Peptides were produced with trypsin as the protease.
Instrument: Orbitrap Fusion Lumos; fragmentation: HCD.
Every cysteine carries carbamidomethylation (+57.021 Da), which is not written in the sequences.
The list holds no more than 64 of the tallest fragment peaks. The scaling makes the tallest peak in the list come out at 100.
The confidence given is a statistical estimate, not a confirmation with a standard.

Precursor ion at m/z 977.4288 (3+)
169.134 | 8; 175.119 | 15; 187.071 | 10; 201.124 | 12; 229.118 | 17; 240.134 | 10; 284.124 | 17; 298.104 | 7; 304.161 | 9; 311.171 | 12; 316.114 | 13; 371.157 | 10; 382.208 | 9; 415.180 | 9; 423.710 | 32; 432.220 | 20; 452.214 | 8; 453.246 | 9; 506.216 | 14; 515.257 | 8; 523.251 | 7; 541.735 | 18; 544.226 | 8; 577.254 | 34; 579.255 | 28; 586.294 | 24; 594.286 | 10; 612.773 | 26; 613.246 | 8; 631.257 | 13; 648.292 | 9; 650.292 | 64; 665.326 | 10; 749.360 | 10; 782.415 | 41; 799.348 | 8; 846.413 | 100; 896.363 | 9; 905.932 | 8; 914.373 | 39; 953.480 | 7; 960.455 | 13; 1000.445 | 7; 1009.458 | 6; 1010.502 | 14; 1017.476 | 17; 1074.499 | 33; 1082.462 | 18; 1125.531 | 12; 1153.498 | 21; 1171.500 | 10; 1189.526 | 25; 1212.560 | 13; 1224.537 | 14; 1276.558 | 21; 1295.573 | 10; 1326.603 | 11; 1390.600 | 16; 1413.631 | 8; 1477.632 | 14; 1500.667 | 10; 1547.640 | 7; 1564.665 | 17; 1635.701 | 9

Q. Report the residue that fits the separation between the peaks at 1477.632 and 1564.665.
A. The interval measures 87.033 and matches serine (S), residue mass 87.032.

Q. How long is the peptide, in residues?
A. It has 30 residues.

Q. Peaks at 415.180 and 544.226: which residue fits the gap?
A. The difference is 129.046, which corresponds to glutamate (E), residue mass 129.043.

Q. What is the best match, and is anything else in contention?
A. VEGEESPADPAAAAASSNSDGGNPVAM[Oxidation]QER (secure, 99%)

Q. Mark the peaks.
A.
846.413 → y7
650.292 → y5
782.415 → y7-CH4SO
914.373 → b9
1074.499 → y10
423.710 → y7++
579.255 → y4
1189.526 → y11
586.294 → y5-CH4SO
1276.558 → y12
1153.498 → b12
432.220 → y3
1082.462 → b11
284.124 → int(PAD)
1564.665 → y15
229.118 → b2
1017.476 → y9
1390.600 → y13
175.119 → y1
1477.632 → y14
1010.502 → y10-CH4SO
1224.537 → b13
960.455 → y8
316.114 → int(EGE)
631.257 → b6
1212.560 → y12-CH4SO
1125.531 → y11-CH4SO
311.171 → int(NPV)
201.124 → a2
1326.603 → y13-CH4SO
240.134 → int(PAA)
1500.667 → y15-CH4SO
371.157 → int(SPAD)
1295.573 → b14
749.360 → y6
187.071 → int(EG)
382.208 → int(NPVA)
453.246 → int(PAAAAA)
1635.701 → y16
896.363 → b9-H2O
415.180 → b4
304.161 → y2
544.226 → b5
613.246 → b6-H2O
799.348 → b8
515.257 → y4-CH4SO
1413.631 → y14-CH4SO
452.214 → int(PADPA)
523.251 → int(PADPAA)
1547.640 → y15-NH3
298.104 → int(EGE-H2O)
1000.445 → y9-NH3
953.480 → y9-CH4SO

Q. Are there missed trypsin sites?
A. No site was missed.

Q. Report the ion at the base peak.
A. For m/z 846.413, the assignment is y7: the last 7 residues (PVAMQER), charge 1+.

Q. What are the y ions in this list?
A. y1, y2, y3, y4, y5, y6, y7, y8, y9, y10, y11, y12, y13, y14, y15 and y16.